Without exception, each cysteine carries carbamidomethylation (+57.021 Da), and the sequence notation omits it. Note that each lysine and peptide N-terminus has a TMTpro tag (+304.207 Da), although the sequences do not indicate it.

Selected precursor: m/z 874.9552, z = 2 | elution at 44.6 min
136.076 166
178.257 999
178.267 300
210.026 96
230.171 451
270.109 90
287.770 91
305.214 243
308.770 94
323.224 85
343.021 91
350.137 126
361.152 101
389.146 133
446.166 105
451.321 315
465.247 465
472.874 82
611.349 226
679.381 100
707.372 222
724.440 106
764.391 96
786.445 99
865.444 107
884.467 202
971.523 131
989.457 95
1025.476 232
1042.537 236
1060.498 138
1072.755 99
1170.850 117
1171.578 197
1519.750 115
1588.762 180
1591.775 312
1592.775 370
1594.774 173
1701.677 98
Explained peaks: 451.321 -> y1 +K; 611.349 -> y2 +C; 724.440 -> y3 +I; 884.467 -> y4 +C; 1042.537 -> y6 +GT; 1171.578 -> y7 +E; 465.247 -> b1 +C; 707.372 -> b3 +IE; 764.391 -> b4 +G; 865.444 -> b5 +T; 1025.476 -> b6 +C; 679.381 -> a3; 305.214 -> tag ion
Candidates, best first:
1. CIEGTCICK, probability 99%
Molecular formula: C60[13C]14H127N15[15N]4O22S3 | Calculated mass: 1747.8916 Da | Mass error: +2.4 ppm | Explained intensity: 36% | Taxon: Mus musculus | Precursor neutral mass: 1747.896 Da

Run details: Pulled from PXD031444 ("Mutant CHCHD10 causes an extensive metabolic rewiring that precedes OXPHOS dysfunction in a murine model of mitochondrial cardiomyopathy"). Organism of origin: Mus musculus. Experimental condition: material: heart. Enzyme: trypsin. Instrument: Orbitrap Fusion Lumos, HCD.